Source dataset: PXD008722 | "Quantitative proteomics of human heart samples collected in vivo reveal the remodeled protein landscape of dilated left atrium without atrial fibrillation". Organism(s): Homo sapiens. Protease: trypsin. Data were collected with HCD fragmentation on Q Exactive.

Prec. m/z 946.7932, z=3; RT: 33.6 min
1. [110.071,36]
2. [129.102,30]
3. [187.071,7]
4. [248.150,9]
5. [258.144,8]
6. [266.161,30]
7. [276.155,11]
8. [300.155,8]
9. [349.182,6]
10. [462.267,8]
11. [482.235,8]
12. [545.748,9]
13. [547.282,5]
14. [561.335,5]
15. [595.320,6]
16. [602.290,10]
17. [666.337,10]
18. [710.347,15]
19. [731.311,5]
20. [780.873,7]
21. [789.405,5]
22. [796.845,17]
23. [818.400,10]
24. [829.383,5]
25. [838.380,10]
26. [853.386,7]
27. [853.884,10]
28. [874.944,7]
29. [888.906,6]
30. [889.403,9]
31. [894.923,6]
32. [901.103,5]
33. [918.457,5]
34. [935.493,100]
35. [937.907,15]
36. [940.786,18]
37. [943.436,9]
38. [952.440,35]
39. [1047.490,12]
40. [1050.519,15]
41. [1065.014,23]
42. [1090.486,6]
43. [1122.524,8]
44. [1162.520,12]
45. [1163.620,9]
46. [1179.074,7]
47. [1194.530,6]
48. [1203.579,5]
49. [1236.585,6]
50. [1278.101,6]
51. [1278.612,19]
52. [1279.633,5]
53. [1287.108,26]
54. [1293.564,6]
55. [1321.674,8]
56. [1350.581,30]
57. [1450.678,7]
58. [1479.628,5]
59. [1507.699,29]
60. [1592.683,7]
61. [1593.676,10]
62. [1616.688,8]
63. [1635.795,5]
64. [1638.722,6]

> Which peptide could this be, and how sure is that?
HKTDLN(deam)HENLKGGDDLDPNYVLSSR (near certain)

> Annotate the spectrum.
935.49: y8, 110.07: imm. H, 952.44: b17++, 266.16: b2, 1507.70: y14, 1287.11: y23++, 1065.01: y19++, 1278.61: y23-H2O++ 13C, 940.79: parent-H2O+++, 710.35: b6, 1050.52: y9, 818.40: y15++, 602.29: b10++, 666.34: b11++, 838.38: b15++, 248.15: b2-H2O, 545.75: b9++, 943.44: b17-H2O++, 482.24: b4, 1122.52: y20++, 462.27: y4, 780.87: b14++, 1450.68: y13, 1179.07: y21++, 874.94: y16++, 1278.10: y23-H2O++, 1236.59: y22++, 595.32: b5, 1090.49: b9, 349.18: y3, 894.92: b16++, 1203.58: b10, 561.34: y5, 901.10: y24+++, 1635.80: y15